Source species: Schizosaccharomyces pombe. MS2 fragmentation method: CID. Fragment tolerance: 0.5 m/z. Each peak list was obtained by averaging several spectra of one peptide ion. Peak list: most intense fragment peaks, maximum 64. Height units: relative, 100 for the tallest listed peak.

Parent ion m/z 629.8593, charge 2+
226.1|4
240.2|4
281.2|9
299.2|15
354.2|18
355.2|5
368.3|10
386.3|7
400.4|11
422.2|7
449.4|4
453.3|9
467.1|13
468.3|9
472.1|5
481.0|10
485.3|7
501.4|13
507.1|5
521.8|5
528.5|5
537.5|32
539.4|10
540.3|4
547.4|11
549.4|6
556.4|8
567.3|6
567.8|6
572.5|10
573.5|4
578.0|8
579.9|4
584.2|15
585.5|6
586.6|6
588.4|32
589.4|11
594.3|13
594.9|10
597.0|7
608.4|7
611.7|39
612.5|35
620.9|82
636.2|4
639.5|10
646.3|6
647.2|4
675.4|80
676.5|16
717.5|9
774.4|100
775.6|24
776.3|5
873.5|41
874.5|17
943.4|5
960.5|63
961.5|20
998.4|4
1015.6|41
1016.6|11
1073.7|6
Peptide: NALSVVSSTRPK
Assignment confidence: 0.99
Competing matches: none found
Elemental formula: C53H95N17O18
Explained intensity: 70%
Protein match: Cell wall alpha-1,3-glucan synthase ags1 (ags1, Q9USK8)
Residues: 759-770
Protein's organism: Schizosaccharomyces pombe
Order not fixed by the main ion series: N1-A2, P11-K12
Assigned peaks:
774.4: y7
620.9: prec-18^2+
675.4: y6
960.5: y9
1015.6: b10
873.5: y8
537.5: y10^2+
588.4: y5
775.6: y7 M+1
961.5: y9 M+1
874.5: y8 M+1
676.5: y6 M+1
584.2: b6
299.2: b3
467.1: b5-18
501.4: y4
589.4: y5 M+1
400.4: y3
1016.6: b10 M+1
368.3: b4-18
481.0: y9^2+
281.2: b3-18
556.4: a6
485.3: b5
386.3: b4
1073.7: y10
567.3: b6-17
998.4: b10-17
226.1: y2-18